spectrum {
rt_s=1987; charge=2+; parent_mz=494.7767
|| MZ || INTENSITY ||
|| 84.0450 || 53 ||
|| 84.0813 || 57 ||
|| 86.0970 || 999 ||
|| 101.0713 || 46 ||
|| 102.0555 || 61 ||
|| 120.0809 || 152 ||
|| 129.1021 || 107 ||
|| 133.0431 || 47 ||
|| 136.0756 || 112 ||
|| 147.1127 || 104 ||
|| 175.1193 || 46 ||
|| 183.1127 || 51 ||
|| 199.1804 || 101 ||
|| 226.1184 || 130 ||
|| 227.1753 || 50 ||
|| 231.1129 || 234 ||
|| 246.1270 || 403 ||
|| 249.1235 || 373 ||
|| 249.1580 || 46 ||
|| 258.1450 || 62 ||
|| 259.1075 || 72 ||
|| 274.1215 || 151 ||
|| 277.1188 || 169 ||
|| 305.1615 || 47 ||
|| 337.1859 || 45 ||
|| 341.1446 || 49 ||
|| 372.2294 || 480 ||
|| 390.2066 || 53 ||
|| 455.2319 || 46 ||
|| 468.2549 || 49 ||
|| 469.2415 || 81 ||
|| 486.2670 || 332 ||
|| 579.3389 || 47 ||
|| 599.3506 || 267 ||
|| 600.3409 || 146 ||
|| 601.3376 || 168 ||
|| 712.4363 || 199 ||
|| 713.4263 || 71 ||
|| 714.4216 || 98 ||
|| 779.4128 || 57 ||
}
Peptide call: EFLLNPQK [99%]
Modified residues: none
Formula: C46H73N11O13
Mass error: -0.1 ppm
Source protein: C-type lectin domain-containing protein (PSYICH_LOCUS7858, A0A9P0CV04)
Location: 36-43
Species: Psylliodes chrysocephalus
Residues whose order the peaks leave open: E1-F2, P6-Q7
Explained peaks: y1+ +K = 147.1127; y3+ +PQ = 372.2294; y4+ +N = 486.2670; y5+ +L = 599.3506; y6+ +L = 712.4363; b2+ +EF = 277.1188; b3+ +L = 390.2066; y1-H2O+ = 129.1021; y2-NH3+ = 258.1450; y4-H2O+ = 468.2549; y4-NH3+ = 469.2415; b2-H2O+ = 259.1075; a1+ = 102.0555; a2+ = 249.1235; internal LL-CO = 199.1804; internal PQ = 226.1184; internal LL = 227.1753; imm. E-H2O = 84.0450; imm. K-NH3 = 84.0813; imm. L/I = 86.0970; imm. Q = 101.0713; imm. F = 120.0809

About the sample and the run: The sample is from Psylliodes chrysocephalus. The sample: material: whole body, adult females (pool of 4). Proteolysis was carried out with trypsin. The mass spectrometer used was Q Exactive, with HCD as the fragmentation method.